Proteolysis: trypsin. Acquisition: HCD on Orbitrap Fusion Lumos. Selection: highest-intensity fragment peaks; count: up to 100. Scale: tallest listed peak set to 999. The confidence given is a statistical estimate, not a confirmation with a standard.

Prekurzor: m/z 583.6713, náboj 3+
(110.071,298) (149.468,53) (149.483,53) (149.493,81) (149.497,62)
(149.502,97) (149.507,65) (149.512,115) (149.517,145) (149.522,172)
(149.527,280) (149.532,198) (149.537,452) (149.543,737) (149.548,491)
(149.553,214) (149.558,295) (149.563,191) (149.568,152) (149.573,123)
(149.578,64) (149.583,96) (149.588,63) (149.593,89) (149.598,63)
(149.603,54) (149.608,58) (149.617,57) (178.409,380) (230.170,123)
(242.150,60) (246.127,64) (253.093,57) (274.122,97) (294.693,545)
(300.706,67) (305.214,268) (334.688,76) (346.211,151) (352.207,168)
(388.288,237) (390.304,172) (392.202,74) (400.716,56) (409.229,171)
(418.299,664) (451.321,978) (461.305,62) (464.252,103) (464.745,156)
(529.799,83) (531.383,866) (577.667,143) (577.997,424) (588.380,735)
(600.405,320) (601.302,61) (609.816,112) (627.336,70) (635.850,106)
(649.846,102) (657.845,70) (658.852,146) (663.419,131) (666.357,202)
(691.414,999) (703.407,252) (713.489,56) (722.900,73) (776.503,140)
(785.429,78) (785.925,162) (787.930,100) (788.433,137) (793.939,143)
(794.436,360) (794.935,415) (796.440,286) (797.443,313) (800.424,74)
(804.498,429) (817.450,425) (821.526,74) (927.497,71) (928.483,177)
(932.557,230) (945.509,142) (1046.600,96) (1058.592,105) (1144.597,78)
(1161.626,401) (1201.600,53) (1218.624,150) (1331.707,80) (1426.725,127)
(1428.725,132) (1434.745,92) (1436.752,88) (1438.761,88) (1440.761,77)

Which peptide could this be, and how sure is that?
* [TMTpro]-IIC[Carbamidomethyl]LQNDHK[TMTpro] [0.99]

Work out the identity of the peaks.
110.071 -> imm(H) | 242.150 -> internal LQ | 246.127 -> internal IC[Carbamidomethyl]-CO | 253.093 -> internal DH | 274.122 -> internal IC[Carbamidomethyl] | 294.693 -> y2++ | 305.214 -> tag ion | 352.207 -> y3++ | 390.304 -> a1 | 400.716 -> y4-NH3++ | 409.229 -> y4++ | 418.299 -> b1 | 451.321 -> y1 | 464.252 -> y5-H2O++ | 464.745 -> y5-NH3++ | 529.799 -> y6++ | 531.383 -> b2 | 577.667 -> p-H2O+++ | 577.997 -> p-NH3+++ | 588.380 -> y2 | 601.302 -> y7-NH3++ | 609.816 -> y7++ | 649.846 -> b8++ | 657.845 -> y8-NH3++ | 663.419 -> a3 | 666.357 -> y8++ | 691.414 -> b3 | 703.407 -> y3 | 776.503 -> a4 | 800.424 -> y4-NH3 | 804.498 -> b4 | 817.450 -> y4 | 927.497 -> y5-H2O | 928.483 -> y5-NH3 | 932.557 -> b5 | 945.509 -> y5 | 1046.600 -> b6 | 1058.592 -> y6 | 1144.597 -> b7-NH3 | 1161.626 -> b7 | 1201.600 -> y7-NH3 | 1218.624 -> y7 | 1331.707 -> y8

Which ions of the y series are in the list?
y1, y2, y3, y4, y5, y6, y7 and y8.

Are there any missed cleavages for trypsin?
No site was missed.

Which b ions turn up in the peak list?
b1, b2, b3, b4, b5, b6, b7 and b8.